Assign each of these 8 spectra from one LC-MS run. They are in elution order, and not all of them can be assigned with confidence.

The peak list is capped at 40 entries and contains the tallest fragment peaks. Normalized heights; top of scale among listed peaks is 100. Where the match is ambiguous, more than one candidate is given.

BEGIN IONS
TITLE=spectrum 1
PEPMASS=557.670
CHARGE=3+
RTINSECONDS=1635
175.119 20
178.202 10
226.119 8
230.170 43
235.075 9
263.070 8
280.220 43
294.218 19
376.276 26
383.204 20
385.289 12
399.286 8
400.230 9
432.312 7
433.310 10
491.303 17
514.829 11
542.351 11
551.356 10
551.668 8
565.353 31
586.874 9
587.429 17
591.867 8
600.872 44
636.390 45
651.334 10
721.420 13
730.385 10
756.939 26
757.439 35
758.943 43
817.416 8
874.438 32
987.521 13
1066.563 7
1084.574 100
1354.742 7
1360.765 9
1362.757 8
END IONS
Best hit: [TMT6plex]-K[TMT6plex]PLGSSTAAPQR
Probability correct: 0.99
Lower-ranked matches: n/a
Identified fragments: {"175.119": "y1", "400.230": "y3", "730.385": "y7", "817.416": "y8", "874.438": "y9", "987.521": "y10", "1084.574": "y11", "587.429": "b1", "294.218": "b1 2+", "399.286": "b3 2+", "514.829": "b6 2+", "565.353": "b7 2+", "600.872": "b8 2+", "636.390": "b9 2+", "383.204": "y3-NH3", "1066.563": "y11-H2O", "591.867": "b8-H2O 2+", "551.668": "parent-H2O 3+", "226.119": "int PQ", "230.170": "whole tag"}

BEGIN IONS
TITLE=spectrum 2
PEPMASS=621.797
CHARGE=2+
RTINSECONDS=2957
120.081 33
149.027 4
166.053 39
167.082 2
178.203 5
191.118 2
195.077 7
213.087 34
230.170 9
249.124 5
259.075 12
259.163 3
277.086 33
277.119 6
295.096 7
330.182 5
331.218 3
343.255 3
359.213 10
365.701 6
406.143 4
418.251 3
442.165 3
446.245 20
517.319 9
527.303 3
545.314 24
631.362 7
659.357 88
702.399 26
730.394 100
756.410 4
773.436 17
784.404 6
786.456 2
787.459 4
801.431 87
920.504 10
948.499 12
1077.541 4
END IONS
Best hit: [TMT6plex]-ESVNAAFEM[Oxidation]
Probability correct: 0.99
Lower-ranked matches: n/a
Identified fragments: {"166.053": "y1", "295.096": "y2", "442.165": "y3", "359.213": "b1", "446.245": "b2", "545.314": "b3", "659.357": "b4", "730.394": "b5", "801.431": "b6", "948.499": "b7", "1077.541": "b8", "277.086": "y2-H2O", "527.303": "b3-H2O", "784.404": "b6-NH3", "331.218": "a1", "418.251": "a2", "517.319": "a3", "631.362": "a4", "702.399": "a5", "773.436": "a6", "920.504": "a7", "249.124": "int FE-CO", "277.119": "int FE", "120.081": "immonium F", "230.170": "whole tag"}

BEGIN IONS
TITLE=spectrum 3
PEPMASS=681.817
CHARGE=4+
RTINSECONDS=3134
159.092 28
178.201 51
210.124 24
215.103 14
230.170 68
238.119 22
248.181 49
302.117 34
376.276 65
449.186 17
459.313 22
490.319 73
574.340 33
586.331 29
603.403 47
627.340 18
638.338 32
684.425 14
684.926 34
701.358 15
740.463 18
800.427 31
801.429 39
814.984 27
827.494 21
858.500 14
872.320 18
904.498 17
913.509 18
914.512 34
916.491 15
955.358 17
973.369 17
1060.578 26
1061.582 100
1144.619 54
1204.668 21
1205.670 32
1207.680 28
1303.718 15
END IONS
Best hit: HTQESC[Carbamidomethyl]ETWGVNGETGTLVDM[Oxidation]K[TMT6plex]
Probability correct: 0.60
Lower-ranked matches: n/a
Identified fragments: {"376.276": "y1", "638.338": "y3", "872.320": "b7", "973.369": "b8", "459.313": "y2-CH4SO", "574.340": "y3-CH4SO", "955.358": "b8-H2O", "159.092": "immonium W", "230.170": "whole tag"}

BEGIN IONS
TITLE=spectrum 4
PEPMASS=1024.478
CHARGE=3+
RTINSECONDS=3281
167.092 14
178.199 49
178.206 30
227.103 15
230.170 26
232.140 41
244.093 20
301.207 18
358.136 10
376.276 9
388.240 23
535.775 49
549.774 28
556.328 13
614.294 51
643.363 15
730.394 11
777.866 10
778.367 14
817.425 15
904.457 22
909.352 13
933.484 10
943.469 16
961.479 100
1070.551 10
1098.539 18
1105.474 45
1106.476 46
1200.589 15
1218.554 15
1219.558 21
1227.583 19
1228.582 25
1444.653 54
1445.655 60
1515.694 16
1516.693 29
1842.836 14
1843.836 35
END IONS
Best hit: [TMT6plex]-ASPASSSSGHEPTEAPELPVSC[Carbamidomethyl]EWDGR with an M+2 precursor
Probability correct: 0.99
Lower-ranked matches: n/a
Identified fragments: {"232.140": "y2", "909.352": "y7", "1105.474": "y9", "1218.554": "y10", "1444.653": "y12", "1515.694": "y13", "1842.836": "y16", "301.207": "b1", "388.240": "b2", "556.328": "b4", "643.363": "b5", "730.394": "b6", "817.425": "b7", "904.457": "b8", "961.479": "b9", "1098.539": "b10", "549.774": "b10 2+", "1227.583": "b11", "614.294": "b11 2+", "777.866": "b14 2+", "943.469": "b9-H2O", "933.484": "a9", "1070.551": "a10", "227.103": "int EP", "230.170": "whole tag", "778.367": "b14 2+ 13C", "1106.476": "y9 13C", "1219.558": "y10 13C", "1228.582": "b11 13C", "1445.655": "y12 13C", "1516.693": "y13 13C", "1843.836": "y16 13C"}

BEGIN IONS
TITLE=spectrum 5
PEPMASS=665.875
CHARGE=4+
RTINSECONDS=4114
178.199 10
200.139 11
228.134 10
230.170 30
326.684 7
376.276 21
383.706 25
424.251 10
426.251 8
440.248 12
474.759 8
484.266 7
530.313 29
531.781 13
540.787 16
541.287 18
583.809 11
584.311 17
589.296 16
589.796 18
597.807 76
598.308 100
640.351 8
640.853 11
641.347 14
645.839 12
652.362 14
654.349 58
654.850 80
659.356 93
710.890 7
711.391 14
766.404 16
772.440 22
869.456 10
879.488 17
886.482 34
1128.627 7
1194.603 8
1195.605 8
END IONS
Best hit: [TMT6plex]-GHLDNISNNLLIGAINIEN[Ammonia-loss]GK[TMT6plex]
Probability correct: 0.75
Lower-ranked matches: n/a
Identified fragments: {"376.276": "y1", "530.313": "y3", "659.356": "y4", "772.440": "y5", "886.482": "y6", "424.251": "b2", "652.362": "b4", "326.684": "b4 2+", "766.404": "b5", "383.706": "b5 2+", "879.488": "b6", "440.248": "b6 2+", "540.787": "b8 2+", "1194.603": "b9", "597.807": "b9 2+", "654.349": "b10 2+", "710.890": "b11 2+", "641.347": "y4-H2O", "869.456": "y6-NH3", "474.759": "b7-H2O 2+", "531.781": "b8-H2O 2+", "589.296": "b9-NH3 2+", "645.839": "b10-NH3 2+", "200.139": "int NI-CO", "228.134": "int NI", "230.170": "whole tag", "541.287": "b8 2+ 13C", "589.796": "b9-NH3 2+ 13C", "598.308": "b9 2+ 13C", "654.850": "b10 2+ 13C", "1195.605": "b9 13C"}

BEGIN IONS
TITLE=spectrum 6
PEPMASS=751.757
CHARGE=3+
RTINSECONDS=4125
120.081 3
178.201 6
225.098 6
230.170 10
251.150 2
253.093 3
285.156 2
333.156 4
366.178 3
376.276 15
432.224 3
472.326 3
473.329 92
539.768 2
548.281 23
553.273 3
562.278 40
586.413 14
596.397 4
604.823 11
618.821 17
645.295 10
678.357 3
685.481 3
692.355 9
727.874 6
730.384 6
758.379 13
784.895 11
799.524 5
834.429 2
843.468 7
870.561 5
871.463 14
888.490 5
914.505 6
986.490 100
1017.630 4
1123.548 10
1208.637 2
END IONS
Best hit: GRDSTQLLDHLFANVIPK[TMT6plex]
Probability correct: 0.99
Lower-ranked matches: n/a
Identified fragments: {"376.276": "y1", "473.329": "y2", "586.413": "y3", "685.481": "y4", "799.524": "y5", "870.561": "y6", "1017.630": "y7", "645.295": "b6", "758.379": "b7", "871.463": "b8", "986.490": "b9", "1123.548": "b10", "562.278": "b10 2+", "618.821": "b11 2+", "692.355": "b12 2+", "727.874": "b13 2+", "784.895": "b14 2+", "834.429": "b15 2+", "553.273": "b10-H2O 2+", "730.384": "a7", "843.468": "a8", "225.098": "int DH-CO", "251.150": "int HL", "253.093": "int DH", "285.156": "int ANV", "333.156": "int FAN", "366.178": "int LDH", "432.224": "int FANV", "120.081": "immonium F", "230.170": "whole tag"}

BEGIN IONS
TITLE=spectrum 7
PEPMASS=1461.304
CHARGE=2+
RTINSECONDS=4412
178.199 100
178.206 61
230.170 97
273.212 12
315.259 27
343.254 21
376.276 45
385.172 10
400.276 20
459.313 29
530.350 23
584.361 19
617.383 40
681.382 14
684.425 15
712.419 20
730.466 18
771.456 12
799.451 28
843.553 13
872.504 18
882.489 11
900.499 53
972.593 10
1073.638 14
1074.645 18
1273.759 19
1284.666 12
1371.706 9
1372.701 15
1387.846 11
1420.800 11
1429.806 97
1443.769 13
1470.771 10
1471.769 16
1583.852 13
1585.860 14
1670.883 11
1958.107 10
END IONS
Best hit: [TMT6plex]-LGPSQSTPTGESVISITELISAM[Oxidation]K[TMT6plex] with an M+1 precursor
Probability correct: 0.99
Lower-ranked matches: n/a
Identified fragments: {"376.276": "y1", "681.382": "y4", "343.254": "b1", "400.276": "b2", "584.361": "b4", "712.419": "b5", "799.451": "b6", "900.499": "b7", "1284.666": "b11", "1371.706": "b12", "1470.771": "b13", "1583.852": "b14", "1670.883": "b15", "459.313": "y2-CH4SO", "530.350": "y3-CH4SO", "617.383": "y4-CH4SO", "730.466": "y5-CH4SO", "843.553": "y6-CH4SO", "972.593": "y7-CH4SO", "1073.638": "y8-CH4SO", "1273.759": "y10-CH4SO", "882.489": "b7-H2O", "315.259": "a1", "684.425": "a5", "771.456": "a6", "872.504": "a7", "385.172": "int PTGE", "230.170": "whole tag", "1074.645": "y8-CH4SO 13C", "1372.701": "b12 13C", "1471.769": "b13 13C"}

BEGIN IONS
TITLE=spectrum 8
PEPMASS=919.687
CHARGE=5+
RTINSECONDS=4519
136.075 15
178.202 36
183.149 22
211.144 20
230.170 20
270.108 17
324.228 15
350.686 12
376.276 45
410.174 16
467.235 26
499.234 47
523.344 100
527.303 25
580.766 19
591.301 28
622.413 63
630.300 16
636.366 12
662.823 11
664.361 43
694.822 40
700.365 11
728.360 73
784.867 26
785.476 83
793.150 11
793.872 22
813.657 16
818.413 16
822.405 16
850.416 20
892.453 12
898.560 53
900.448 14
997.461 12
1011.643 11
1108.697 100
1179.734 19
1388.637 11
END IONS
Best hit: [TMT6plex]-VM[Oxidation]DHPGN[Deamidated]YVEPTIVTGLAHDAPIVHQETFAPILYVFK[TMT6plex]
Probability correct: 0.85
Lower-ranked matches: n/a
Identified fragments: {"376.276": "y1", "523.344": "y2", "622.413": "y3", "785.476": "y4", "898.560": "y5", "1011.643": "y6", "1108.697": "y7", "1179.734": "y8", "591.301": "b3", "728.360": "b4", "997.461": "b7", "499.234": "b7 2+", "580.766": "b8 2+", "630.300": "b9 2+", "1388.637": "b10", "694.822": "b10 2+", "793.872": "b12 2+", "850.416": "b13 2+", "527.303": "b3-CH4SO", "664.361": "b4-CH4SO", "784.867": "b12-H2O 2+", "700.365": "a4", "183.149": "int PI-CO", "211.144": "int PI", "270.108": "int PGN[Deamidated]", "324.228": "int PIL", "136.075": "immonium Y", "230.170": "whole tag"}

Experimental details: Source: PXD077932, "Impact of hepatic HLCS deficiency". The specimen is from Mus musculus. Sample conditions: run type: fraction series; material: liver; genotype: Hlcs floxed; time: 24 h fasted; tmt mix: eGFP-injected control and iCre-injected Hlcs liver knockout; fraction: 10. Cleaved with trypsin. Instrument: Orbitrap Fusion Lumos; fragmentation: HCD.